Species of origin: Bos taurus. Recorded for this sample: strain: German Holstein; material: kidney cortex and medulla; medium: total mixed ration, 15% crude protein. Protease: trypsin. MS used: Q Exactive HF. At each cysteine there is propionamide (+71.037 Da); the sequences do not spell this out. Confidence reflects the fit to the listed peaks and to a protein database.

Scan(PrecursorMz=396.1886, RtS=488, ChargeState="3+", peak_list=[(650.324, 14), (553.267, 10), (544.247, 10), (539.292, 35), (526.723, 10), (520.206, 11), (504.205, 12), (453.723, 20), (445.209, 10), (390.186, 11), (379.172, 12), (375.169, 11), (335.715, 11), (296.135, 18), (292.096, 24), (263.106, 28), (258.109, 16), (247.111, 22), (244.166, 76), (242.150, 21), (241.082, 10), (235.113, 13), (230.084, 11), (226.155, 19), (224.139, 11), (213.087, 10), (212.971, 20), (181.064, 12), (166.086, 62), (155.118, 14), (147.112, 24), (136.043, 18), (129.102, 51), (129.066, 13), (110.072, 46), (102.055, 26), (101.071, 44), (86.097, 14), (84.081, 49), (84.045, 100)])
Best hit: VM[+31.9898]QEQGTHPK
P(correct): 0.90
PTMs: dioxidation on M2 | Elemental formula: C48H79N15O18S | Bonds covered: 6 of 9 | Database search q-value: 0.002 | Species: Bos taurus | Neutral mass: 1185.544 Da
Peak identities: 147.112 y1, 244.166 y2, 539.292 y5, 544.247 y9²⁺, 263.106 b2, 520.206 b4, 129.102 y1-H2O, 226.155 y2-H2O, 650.324 y6-NH3, 453.723 y8-H2O²⁺, 235.113 a2, 390.186 precursor-H2O³⁺, 296.135 int. GTH, 84.045 E-H2O immonium, 84.081 K-NH3 immonium, 101.071 Q immonium, 102.055 E immonium, 110.072 H immonium